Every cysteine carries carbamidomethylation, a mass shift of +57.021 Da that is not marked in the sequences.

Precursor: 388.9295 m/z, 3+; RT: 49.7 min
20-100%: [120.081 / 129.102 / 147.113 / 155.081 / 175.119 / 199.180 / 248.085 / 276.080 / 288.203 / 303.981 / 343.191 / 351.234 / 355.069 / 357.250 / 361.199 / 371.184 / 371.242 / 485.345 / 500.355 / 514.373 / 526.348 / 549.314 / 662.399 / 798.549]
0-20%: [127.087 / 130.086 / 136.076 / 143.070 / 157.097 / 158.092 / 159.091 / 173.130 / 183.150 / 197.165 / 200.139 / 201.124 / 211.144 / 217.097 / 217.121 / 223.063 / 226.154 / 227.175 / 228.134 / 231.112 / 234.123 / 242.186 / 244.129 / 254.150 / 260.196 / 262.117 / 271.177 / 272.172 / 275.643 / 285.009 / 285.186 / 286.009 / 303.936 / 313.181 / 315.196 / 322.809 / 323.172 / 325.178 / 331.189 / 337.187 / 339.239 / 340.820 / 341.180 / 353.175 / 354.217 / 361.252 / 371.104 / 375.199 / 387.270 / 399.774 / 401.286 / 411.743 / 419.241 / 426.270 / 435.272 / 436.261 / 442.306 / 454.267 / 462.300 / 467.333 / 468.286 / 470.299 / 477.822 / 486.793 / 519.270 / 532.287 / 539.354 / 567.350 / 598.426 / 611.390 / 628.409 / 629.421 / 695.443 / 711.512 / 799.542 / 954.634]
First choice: LPGVSLLKPLK
Posterior probability: 99%
Elemental formula: C56H101N13O13
Calculated monoisotopic mass: 1163.7642 Da
Matched intensity: 28%
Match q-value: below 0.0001
Protein: Ceramide glucosyltransferase (UGCG, Q16739)
Observed mass: 1163.767 Da
Order not shown by the fragments: G3-V4
Annotation: 129.10 (y1-H2O+); 130.09 (y1-NH3+); 147.11 (y1+); 183.15 (a2+); 211.14 (b2+); 242.19 (y2-H2O+); 260.20 (y2+); 339.24 (y3-H2O+); 351.23 (y10+++); 357.25 (y3+); 399.77 (y7++); 426.27 (a5+); 436.26 (b5-H2O+); 454.27 (b5+); 467.33 (y4-H2O+); 477.82 (y9++); 485.35 (y4+); 526.35 (y10++); 539.35 (a6+); 567.35 (b6+); 598.43 (y5+); 711.51 (y6+); 798.55 (y7+); 954.63 (y9+)

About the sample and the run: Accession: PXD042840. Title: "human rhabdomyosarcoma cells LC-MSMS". Material from Homo sapiens was analysed. Sample conditions: strain: RD cell line; EV-A71 strain H; material: cells; medium: DMEM with 2% FBS; treatment: EV-A71 infection + Pien Tze Huang; dose: 20 µg/mL Pien Tze Huang; MOI 0.01; time: 24 h. enzyme=trypsin. MS2 spectra: HCD, acquired on Q Exactive HF.